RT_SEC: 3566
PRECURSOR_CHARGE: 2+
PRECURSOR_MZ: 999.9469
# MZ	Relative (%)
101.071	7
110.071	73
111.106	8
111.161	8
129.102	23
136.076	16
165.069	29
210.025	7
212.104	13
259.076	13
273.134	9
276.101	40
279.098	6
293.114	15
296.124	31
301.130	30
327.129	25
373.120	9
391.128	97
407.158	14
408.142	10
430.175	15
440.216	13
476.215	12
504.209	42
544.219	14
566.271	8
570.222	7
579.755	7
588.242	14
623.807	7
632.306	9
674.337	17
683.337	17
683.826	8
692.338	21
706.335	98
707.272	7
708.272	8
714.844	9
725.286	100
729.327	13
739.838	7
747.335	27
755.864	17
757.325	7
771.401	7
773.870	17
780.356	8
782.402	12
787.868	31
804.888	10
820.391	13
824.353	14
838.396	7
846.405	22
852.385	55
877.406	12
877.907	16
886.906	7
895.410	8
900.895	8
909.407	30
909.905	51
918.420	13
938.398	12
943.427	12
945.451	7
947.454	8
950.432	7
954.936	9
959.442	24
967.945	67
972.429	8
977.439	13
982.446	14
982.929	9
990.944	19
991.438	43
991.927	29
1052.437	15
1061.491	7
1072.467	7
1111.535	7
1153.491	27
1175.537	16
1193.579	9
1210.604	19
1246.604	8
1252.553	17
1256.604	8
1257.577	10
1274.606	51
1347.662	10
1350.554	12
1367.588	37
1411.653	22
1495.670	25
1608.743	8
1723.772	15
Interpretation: M(ox)QDLKDVTNNVHYENY (confidence 99%)
Mods: oxidation on M1
Chemical formula: C85H127N23O31S
Precursor error: +0.2 ppm
Bond coverage: 14 of 15
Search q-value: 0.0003
Protein match: Septin-7 (SEPTIN7, Q16181)
Position in protein: 294-309
Precursor neutral mass: 1997.879 Da
Specificity: one end was not made by the enzyme
Order taken from the database: M1-Q2
Fragment assignments: 101.071: imm. Q; 110.071: imm. H; 136.076: imm. Y; 212.104: b2-CH4SO; 259.076: b2-NH3; 273.134: internal HY-CO; 276.101: b2; 279.098: y2-NH3; 293.114: internal YE; 296.124: y2; 301.130: internal HY; 327.129: b3-CH4SO; 373.120: b3-H2O; 391.128: b3; 407.158: y3-H2O; 408.142: y3-NH3; 430.175: internal HYE; 440.216: b4-CH4SO; 476.215: a4; 504.209: b4; 570.222: y4-H2O; 579.755: b10-NH3++; 632.306: b5; 683.337: b6-CH4SO; 706.335: b12++; 707.272: y5-H2O; 708.272: y5-NH3; 725.286: y5; 729.327: b6-H2O; 739.838: y12-NH3++; 747.335: b6; 782.402: b7-CH4SO; 787.868: b13++; 804.888: y13++; 824.353: y6; 846.405: b7; 852.385: b14++; 900.895: b15-NH3++; 909.407: b15++; 909.905: b15++ isotope; 938.398: y7; 947.454: b8; 967.945: prec-CH4SO++; 990.944: prec-H2O++; 991.438: prec-NH3++; 1052.437: y8; 1061.491: b9; 1111.535: b10-CH4SO; 1153.491: y9; 1175.537: b10; 1210.604: b11-CH4SO; 1246.604: a11; 1252.553: y10; 1256.604: b11-H2O; 1257.577: b11-NH3; 1274.606: b11; 1347.662: b12-CH4SO; 1350.554: y11-NH3; 1367.588: y11; 1411.653: b12; 1495.670: y12; 1608.743: y13; 1723.772: y14

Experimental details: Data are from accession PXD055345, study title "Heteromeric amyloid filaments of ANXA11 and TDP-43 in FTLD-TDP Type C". Derived from Homo sapiens. Conditions of this sample: material: prefrontal cortex, sarkosyl-insoluble filament extract; clinical group: FTLD-TDP type C; extract: sarkosyl-insoluble, chymotrypsin digest; fraction: 2. The enzyme used for digestion was chymotrypsin. The instrument in this experiment was Q Exactive Plus; ions were fragmented by HCD.